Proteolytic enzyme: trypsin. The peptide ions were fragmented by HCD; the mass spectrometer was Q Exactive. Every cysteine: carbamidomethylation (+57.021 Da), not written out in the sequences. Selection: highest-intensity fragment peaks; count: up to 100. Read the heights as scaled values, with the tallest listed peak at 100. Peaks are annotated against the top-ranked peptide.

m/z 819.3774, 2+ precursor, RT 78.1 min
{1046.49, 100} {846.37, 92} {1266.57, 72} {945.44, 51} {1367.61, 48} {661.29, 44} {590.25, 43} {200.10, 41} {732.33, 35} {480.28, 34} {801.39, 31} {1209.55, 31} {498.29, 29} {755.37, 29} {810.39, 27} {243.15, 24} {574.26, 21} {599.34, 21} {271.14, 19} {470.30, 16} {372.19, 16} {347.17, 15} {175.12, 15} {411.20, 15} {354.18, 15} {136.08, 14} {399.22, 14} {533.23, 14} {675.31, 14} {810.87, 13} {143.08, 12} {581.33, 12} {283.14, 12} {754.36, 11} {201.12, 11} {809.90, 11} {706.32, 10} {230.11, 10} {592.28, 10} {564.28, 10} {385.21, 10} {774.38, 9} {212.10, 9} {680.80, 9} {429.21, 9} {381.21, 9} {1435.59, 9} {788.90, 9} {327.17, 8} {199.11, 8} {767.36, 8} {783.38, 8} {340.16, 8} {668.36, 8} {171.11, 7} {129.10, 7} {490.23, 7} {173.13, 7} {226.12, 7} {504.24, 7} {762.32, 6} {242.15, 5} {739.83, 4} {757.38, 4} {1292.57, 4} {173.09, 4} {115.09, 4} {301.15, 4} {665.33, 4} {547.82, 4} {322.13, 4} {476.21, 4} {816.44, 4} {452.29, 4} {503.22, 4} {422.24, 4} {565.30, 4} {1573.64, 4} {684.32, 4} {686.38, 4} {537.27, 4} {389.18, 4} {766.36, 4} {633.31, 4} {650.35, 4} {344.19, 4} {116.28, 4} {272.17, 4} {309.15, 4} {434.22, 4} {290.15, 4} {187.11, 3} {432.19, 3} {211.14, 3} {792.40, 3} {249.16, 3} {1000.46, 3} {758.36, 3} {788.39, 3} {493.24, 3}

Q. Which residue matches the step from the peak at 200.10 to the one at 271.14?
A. Difference 71.04, in line with alanine (A) (residue mass 71.04).

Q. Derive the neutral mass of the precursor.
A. 1636.740 Da, from (m/z − 1.00728) × 2.

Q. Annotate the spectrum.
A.
175.12	y1
290.15	y2
347.17	y3
476.21	y4
533.23	y5
590.25	y6
661.29	y7
732.33	y8
846.37	y9
945.44	y10
1046.49	y11
1209.55	y12
1266.57	y13
1367.61	y14
684.32	y14^2
143.08	b2
200.10	b3
271.14	b4
372.19	b5
429.21	b6
592.28	b7
792.40	b9
739.83	y16-17^2
354.18	b5-18
411.20	b6-18
574.26	b7-18
675.31	b8-18
774.38	b9-18
115.09	a2
243.15	a4
344.19	a5
564.28	a7
810.87	p-17^2
173.09	internal AT
173.13	internal TV-28
201.12	internal TV
212.10	internal GAT-18
230.11	internal GAT
301.15	internal AGAT
136.08	imm. Y

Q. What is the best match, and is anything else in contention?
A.
1. AAGATGYTVNAAGGEGS(+27.99)R	0.90

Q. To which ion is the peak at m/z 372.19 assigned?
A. The ion observed at m/z 372.19 is b5. It represents the first 5 residues (AAGAT), charge 1+.